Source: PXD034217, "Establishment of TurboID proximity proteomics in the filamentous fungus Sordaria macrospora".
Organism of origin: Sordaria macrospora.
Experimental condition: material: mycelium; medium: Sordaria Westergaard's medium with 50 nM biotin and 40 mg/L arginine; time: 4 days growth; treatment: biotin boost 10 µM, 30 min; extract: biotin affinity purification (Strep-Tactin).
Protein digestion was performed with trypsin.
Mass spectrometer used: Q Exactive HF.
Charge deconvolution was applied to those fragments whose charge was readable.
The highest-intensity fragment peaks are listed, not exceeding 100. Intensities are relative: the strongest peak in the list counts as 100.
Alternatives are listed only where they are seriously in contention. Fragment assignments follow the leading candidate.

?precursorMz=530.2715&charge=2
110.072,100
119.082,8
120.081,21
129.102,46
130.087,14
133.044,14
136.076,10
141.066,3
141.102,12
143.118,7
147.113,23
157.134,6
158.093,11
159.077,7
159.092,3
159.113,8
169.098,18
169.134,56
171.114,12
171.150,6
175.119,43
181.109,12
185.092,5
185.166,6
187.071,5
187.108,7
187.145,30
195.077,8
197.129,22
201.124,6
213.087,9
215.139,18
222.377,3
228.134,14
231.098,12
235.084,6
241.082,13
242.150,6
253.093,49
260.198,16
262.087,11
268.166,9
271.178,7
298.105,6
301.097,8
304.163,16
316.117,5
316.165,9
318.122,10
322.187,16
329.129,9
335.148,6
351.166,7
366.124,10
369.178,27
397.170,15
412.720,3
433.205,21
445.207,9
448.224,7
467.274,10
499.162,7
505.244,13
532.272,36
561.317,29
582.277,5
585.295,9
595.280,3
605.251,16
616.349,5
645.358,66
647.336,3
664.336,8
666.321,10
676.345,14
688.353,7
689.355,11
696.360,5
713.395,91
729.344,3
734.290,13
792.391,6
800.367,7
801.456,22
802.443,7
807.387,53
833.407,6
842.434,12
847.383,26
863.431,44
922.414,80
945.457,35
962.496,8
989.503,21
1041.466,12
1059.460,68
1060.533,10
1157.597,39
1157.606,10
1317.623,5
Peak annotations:
ion	m/z
y5	645.358
y1	175.119
y4	532.272
y7	801.456
y3	433.205
y2	304.163
b4-H2O	397.170
b2-H2O	241.082
a2	231.098
y1-NH3	158.093
b3-H2O	298.105
b3	316.117
Candidates, best first:
#1 EEGVLVEER (prob. 99%)
Modified residues: none | Formula: C44H74N12O18 | Theoretical neutral mass: 1058.5244 Da | Mass error: +3.8 ppm | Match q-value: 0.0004 | Protein's organism: Sordaria macrospora | Stretches of unproven order: none